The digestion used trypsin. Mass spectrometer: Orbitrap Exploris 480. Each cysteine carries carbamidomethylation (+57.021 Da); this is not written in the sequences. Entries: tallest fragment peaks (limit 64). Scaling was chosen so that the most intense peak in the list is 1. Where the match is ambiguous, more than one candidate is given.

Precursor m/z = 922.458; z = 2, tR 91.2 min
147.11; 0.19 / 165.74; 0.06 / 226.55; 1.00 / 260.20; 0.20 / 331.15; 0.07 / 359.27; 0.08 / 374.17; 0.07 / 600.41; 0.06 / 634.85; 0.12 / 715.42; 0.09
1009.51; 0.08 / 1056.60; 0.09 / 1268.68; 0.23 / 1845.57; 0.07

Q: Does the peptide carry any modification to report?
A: Yes. Mods: cyclisation to pyroglutamate on the N-terminus.

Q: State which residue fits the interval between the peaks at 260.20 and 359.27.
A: Between the peaks lies a gap of 99.07, matching valine (V), for which the residue mass is 99.07.

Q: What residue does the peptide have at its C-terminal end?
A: The residue is lysine (K).

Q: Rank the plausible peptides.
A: [-17.0265]-QYVSDPDNNLDQIVLK
Confidence in the match: 99%

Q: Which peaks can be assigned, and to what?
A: 147.11 y1, 260.20 y2, 359.27 y3, 374.17 b3, 600.41 y5, 634.85 y11 2+, 715.42 y6, 1056.60 y9, 1268.68 y11